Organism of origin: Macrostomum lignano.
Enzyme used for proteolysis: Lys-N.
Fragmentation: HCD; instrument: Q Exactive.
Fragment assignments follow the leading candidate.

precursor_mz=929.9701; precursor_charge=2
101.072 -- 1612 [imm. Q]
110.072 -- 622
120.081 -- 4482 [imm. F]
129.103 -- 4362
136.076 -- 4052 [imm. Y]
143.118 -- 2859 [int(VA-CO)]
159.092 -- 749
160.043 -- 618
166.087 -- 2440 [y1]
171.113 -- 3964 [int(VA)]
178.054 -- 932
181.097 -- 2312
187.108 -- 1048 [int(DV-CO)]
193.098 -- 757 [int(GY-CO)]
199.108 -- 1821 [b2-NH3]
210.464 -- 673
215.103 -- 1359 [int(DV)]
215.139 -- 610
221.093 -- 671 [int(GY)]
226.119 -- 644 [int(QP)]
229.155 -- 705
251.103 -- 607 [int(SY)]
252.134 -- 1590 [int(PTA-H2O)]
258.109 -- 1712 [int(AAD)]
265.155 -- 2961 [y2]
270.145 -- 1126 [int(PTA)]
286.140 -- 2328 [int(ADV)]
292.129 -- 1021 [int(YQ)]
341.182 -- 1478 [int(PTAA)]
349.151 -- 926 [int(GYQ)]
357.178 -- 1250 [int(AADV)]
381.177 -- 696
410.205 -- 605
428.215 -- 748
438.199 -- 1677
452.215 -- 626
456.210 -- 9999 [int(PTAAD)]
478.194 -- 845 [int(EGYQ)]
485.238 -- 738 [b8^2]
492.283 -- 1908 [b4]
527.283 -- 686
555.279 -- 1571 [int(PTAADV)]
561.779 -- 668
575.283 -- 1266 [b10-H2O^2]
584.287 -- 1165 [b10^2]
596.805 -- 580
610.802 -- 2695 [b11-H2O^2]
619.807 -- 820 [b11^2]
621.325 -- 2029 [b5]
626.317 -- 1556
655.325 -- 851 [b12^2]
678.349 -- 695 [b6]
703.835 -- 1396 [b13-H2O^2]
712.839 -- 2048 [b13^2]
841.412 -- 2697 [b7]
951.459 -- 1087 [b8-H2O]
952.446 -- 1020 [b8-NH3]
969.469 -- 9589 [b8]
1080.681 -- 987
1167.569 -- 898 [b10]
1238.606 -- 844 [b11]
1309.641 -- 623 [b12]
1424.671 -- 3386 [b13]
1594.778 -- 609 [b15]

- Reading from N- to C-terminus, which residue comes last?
  Phenylalanine, F.

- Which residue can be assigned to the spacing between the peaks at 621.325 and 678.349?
  The gap equals 57.024 and corresponds to glycine (G), which has a residue mass of 57.021.

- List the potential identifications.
  KSYIEGYQPTAADVAVF
Estimated confidence: 99%

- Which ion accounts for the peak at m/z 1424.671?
  The m/z 1424.671 peak is b13, meaning the first 13 residues (KSYIEGYQPTAAD), charge 1+.

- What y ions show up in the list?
  y1 and y2.

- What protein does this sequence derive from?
  Elongation factor 1-beta (A0A1I8H1D8), residues 22 to 38; it is shared, with other genes numbering 4.

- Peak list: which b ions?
  b4, b5, b6, b7, b8, b10, b11, b12, b13 and b15.